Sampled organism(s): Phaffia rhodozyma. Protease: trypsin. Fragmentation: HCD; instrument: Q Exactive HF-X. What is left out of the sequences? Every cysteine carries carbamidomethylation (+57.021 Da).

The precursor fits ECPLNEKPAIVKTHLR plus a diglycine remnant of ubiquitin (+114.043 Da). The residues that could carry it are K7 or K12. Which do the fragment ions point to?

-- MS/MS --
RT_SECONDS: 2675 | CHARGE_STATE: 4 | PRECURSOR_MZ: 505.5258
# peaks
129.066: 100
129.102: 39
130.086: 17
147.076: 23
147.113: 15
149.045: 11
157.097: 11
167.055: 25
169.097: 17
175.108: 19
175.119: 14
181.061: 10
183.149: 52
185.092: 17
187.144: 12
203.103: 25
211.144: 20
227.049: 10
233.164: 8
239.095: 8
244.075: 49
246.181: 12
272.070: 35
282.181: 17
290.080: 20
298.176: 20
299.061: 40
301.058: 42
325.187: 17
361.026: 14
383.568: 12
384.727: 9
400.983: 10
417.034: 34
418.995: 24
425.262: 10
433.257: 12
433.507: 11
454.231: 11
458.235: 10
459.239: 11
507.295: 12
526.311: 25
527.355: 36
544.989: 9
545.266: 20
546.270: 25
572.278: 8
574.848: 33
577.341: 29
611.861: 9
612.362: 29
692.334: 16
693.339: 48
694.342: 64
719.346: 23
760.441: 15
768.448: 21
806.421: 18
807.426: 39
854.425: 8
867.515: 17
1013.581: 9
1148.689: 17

site: K12 | peptide: ECPLNEKPAIVK(+114.04)THLR. Fits K12, not K7: y9++ at 574.848, y5 at 768.448 and y6 at 867.515.

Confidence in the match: 0.99
Peaks accounted for:
* 175.119 = y1
* 272.070 = b2-H2O
* 290.080 = b2
* 383.568 = y9+++
* 384.727 = y5++
* 425.262 = y3
* 433.257 = y14++++
* 433.507 = y14++++ isotope
* 507.295 = y12+++
* 526.311 = y4
* 544.989 = y13+++
* 574.848 = y9++
* 577.341 = y14+++
* 760.441 = y12++
* 768.448 = y5
* 867.515 = y6
* 1148.689 = y9